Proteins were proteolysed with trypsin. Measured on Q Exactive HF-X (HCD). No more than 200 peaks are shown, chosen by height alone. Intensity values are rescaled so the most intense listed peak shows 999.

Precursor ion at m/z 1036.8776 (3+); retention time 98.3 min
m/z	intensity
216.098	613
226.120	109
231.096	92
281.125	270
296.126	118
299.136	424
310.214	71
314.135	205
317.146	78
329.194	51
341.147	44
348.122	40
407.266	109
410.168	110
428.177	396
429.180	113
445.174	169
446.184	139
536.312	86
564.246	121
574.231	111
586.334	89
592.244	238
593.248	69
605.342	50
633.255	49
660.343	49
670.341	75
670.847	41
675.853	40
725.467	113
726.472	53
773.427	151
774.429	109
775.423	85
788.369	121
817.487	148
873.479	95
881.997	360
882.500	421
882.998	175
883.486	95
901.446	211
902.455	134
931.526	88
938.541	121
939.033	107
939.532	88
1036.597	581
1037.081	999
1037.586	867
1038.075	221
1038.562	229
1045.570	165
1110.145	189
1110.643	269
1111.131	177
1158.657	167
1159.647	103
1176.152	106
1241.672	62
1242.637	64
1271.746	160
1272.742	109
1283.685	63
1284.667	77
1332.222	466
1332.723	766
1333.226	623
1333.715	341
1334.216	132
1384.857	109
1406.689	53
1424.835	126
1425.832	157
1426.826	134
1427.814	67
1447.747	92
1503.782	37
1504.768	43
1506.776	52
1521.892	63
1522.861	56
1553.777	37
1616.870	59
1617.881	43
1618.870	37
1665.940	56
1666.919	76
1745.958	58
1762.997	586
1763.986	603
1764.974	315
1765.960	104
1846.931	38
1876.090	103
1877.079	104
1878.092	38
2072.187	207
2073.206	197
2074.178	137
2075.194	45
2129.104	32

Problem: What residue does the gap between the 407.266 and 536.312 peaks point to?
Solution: The residue matching the gap of 129.046 is glutamate (E), residue mass 129.043.

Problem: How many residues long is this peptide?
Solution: 28 residues.

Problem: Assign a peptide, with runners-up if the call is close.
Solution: NTTEPSEMFPVLPGSHLLLNNPALEFIK (0.99)

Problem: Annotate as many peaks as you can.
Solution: b2 (216.098) | TE internal (231.096) | EPS-H2O internal (296.126) | b3-H2O (299.136) | PVL internal (310.214) | EPS internal (314.135) | b3 (317.146) | SEM internal (348.122) | y3 (407.266) | b4-H2O (428.177) | b4-H2O M+1 (429.180) | PSEM internal (445.174) | b4 (446.184) | y4 (536.312) | PSEMF internal (592.244) | PSEMF internal M+1 (593.248) | PGSHLL internal (605.342) | y7 (817.487) | y16-NH3 2+ (873.479) | y16 2+ (881.997) | y16 2+ M+1 (882.500) | y16 2+ M+2 (882.998) | y8 (931.526) | y17 2+ (938.541) | y9 (1045.570) | y20 2+ (1110.145) | y20 2+ M+1 (1110.643) | y10 (1158.657) | y11 (1271.746) | y11 M+1 (1272.742) | y23 2+ (1283.685) | y24 2+ (1332.222) | y24 2+ M+1 (1332.723) | y24 2+ M+2 (1333.226) | y13 (1521.892) | y15 (1665.940) | y16-NH3 (1745.958) | y16 (1762.997) | y16 M+1 (1763.986) | y17 (1876.090) | y17 M+1 (1877.079) | y17 M+2 (1878.092) | y19 (2072.187) | y19 M+1 (2073.206)

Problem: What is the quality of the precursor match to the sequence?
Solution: Calculation gives m/z 1036.8740, hence an error of +3.5 ppm.